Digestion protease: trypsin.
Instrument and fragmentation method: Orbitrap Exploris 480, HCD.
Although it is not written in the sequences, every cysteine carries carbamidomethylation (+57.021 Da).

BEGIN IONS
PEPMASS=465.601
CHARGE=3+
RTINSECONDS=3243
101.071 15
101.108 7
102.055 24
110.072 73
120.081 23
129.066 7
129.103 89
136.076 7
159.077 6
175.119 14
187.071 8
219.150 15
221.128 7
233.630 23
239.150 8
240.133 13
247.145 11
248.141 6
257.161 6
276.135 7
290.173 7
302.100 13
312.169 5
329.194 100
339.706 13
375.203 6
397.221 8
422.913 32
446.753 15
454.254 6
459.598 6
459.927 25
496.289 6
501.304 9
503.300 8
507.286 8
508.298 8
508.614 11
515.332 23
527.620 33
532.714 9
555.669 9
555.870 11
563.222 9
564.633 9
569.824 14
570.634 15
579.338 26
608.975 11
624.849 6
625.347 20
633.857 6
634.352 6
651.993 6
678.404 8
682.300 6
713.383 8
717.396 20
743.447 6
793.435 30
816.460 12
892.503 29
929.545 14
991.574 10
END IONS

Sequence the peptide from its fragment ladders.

The neutral mass calculated from the precursor m/z 465.601 and charge 3+ is 1393.781 Da.

From a start of water plus a proton (19.018), the y ions read from the C-terminal end:
y1 175.119: +156.101 = R
y3 329.194: +154.075 = a gap that may be G + P (this step gives no order)
y5 579.338: +250.144 = a gap that may be H + L/I (this step gives no order)
y6 678.404: +99.066 = V
y7 793.435: +115.031 = D
y8 892.503: +99.068 = V
y9 991.574: +99.071 = V
Gap from the last y ion to MH+: 403.21 = an unread stretch

b-ion ladder, read starting at the N-terminus, from a single proton (1.007):
b2 257.161: +256.154 = a gap that may be K + Q (this step gives no order)
b4 503.300: +246.139 = a gap that may be F + V (this step gives no order)
b6 717.396: +214.096 = a gap that may be D + V (this step gives no order)
b7 816.460: +99.064 = V
b8 929.545: +113.085 = L/I

Given the precursor mass, the b ion at 257.161 and the y ion at 991.574 break bonds that are 147.06 apart: F
Given the precursor mass, the b ion at 929.545 and the y ion at 329.194 break bonds that are 137.06 apart: H

That gives <256.154>FVVDVLH<154.075>R; these steps do not settle the rest. L is written for L/I.

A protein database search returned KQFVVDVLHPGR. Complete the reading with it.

The gap of 256.154 is KQ, calculated 256.154.
The gap of 154.075 is PG, calculated 154.074.
Whole peptide: calculated 1393.783 Da, measured 1393.781.

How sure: 0.99
Marked peaks:
101.071,Q immonium
101.108,a1
110.072,H immonium
120.081,b2-H2O²⁺
175.119,y1
219.150,internal FV-CO
233.630,y4²⁺
239.150,b2-H2O
240.133,b2-NH3
247.145,internal FV
248.141,internal QF-CO
257.161,b2
276.135,internal QF
290.173,y5²⁺
312.169,y3-NH3
329.194,y3
339.706,y6²⁺
375.203,internal QFV
397.221,y7²⁺
446.753,y8²⁺
459.598,precursor-H2O³⁺
459.927,precursor-NH3³⁺
496.289,y9²⁺
503.300,b4
569.824,y10²⁺
579.338,y5
624.849,y11-H2O²⁺
633.857,y11²⁺
678.404,y6
717.396,b6
793.435,y7
816.460,b7
892.503,y8
929.545,b8
991.574,y9